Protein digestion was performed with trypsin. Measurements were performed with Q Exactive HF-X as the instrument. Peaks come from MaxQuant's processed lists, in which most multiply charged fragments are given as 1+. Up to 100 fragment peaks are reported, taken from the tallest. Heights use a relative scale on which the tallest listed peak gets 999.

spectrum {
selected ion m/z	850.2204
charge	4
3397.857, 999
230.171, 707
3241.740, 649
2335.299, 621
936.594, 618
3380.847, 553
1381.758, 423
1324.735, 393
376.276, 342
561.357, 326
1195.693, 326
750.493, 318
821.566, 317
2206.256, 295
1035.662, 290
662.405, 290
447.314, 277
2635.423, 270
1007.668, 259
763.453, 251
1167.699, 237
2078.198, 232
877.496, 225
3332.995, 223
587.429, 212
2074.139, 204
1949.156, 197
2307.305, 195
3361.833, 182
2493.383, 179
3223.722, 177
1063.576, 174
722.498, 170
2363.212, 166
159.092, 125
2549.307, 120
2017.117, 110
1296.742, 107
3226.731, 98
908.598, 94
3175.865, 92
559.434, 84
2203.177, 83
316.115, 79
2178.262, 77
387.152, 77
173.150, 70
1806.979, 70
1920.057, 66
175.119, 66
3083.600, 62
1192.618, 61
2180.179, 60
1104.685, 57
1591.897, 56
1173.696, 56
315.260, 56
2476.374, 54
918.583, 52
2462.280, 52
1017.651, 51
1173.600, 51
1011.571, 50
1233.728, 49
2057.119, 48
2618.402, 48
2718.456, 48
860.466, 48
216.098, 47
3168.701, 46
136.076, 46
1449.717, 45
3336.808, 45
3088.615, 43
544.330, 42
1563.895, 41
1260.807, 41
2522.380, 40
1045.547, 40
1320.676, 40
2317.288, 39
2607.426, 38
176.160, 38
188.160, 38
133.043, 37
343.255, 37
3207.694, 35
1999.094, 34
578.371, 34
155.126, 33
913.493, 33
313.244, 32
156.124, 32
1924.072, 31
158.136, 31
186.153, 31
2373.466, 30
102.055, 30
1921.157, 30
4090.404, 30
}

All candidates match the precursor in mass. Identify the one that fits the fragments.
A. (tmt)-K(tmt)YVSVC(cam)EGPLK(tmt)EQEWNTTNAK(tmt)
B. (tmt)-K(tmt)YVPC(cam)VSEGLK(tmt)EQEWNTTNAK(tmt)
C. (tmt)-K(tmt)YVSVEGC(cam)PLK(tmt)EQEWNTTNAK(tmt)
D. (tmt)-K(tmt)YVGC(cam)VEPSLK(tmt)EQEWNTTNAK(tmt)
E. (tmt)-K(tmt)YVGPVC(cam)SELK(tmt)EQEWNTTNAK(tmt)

Answer: A

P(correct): 99%
Marked peaks:
102.055 → imm. E
133.043 → imm. C(cam)
136.076 → imm. Y
159.092 → imm. W
216.098 → internal NT
230.171 → cleaved tag
376.276 → y1+
387.152 → internal EQE
447.314 → y2+
544.330 → y3-NH3+
559.434 → a1+
561.357 → y3+
587.429 → b1+
662.405 → y4+
722.498 → a2+
750.493 → b2+
763.453 → y5+
821.566 → a3+
860.466 → y6-NH3+
877.496 → y6+
908.598 → a4+
918.583 → b4-H2O+
936.594 → b4+
1007.668 → a5+
1017.651 → b5-H2O+
1035.662 → b5+
1063.576 → y7+
1167.699 → a6+
1173.600 → y16-NH3++
1192.618 → y8+
1195.693 → b6+
1296.742 → a7+
1320.676 → y9+
1324.735 → b7+
1381.758 → b8+
1449.717 → y10+
1563.895 → a10+
1591.897 → b10+
1806.979 → y11+
1920.057 → y12+
1921.157 → a11+
1949.156 → b11+
1999.094 → y13-H2O+
2017.117 → y13+
2057.119 → y14-NH3+
2074.139 → y14+
2078.198 → b12+
2178.262 → a13+
2203.177 → y15+
2206.256 → b13+
2307.305 → a14+
2317.288 → b14-H2O+
2335.299 → b14+
2363.212 → y16+
2462.280 → y17+
2549.307 → y18+
2607.426 → a16+
2618.402 → b16-NH3+
2635.423 → b16+
2718.456 → b17-H2O+
3397.857 → precursor+